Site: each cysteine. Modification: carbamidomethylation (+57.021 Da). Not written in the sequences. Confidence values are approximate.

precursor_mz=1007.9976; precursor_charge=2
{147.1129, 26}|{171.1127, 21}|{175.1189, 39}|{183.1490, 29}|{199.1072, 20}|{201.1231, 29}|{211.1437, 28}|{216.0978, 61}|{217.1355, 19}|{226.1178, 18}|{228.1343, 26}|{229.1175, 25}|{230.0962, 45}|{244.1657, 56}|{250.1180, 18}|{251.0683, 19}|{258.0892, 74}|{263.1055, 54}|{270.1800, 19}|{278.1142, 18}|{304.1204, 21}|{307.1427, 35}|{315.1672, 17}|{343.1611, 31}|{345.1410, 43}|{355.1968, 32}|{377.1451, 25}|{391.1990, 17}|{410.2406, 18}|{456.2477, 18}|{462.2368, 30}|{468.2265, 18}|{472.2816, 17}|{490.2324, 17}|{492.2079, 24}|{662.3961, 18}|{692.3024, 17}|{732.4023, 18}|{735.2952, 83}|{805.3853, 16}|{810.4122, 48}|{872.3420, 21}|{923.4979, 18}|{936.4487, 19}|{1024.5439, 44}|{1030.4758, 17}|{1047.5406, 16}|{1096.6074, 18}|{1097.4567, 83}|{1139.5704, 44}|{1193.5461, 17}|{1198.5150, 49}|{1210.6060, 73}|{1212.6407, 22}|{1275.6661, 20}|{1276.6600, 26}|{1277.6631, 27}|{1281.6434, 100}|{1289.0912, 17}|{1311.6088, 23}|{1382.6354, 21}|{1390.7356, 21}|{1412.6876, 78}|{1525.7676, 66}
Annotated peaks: y1 +R 175.1189, y8 810.4122, y9 +L 923.4979, y10 +T 1024.5439, y11 +D 1139.5704, y12 +A 1210.6060, y13 +A 1281.6434, y14 +M 1412.6876, y15 +L 1525.7676, b2 +FD 263.1055, b4 +GG 377.1451, b5 +I 490.2324, b8 +LMA 805.3853, a5 462.2368, int(GGI) 228.1343, int(DGGI) 343.1611
Proposed peptide: FDGGILMAADTLGSYGSLAR (0.99)
Mods: none; Precursor mass error: -1.2 ppm; Matched intensity: 35%; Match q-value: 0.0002; Protein: Proteasome subunit beta type-4 (PMEA_00021108, A0AAU9XDV1); Residues: 74-93; Order taken from the database: F1-D2, G13-A19

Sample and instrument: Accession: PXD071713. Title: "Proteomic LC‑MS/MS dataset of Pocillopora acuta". The sample comes from Pocillopora acuta. Sample conditions: material: whole larvae (pool of 10); time: planula larva. Digestion protease: trypsin. Fragmentation was carried out by HCD, with Q Exactive HF as the instrument.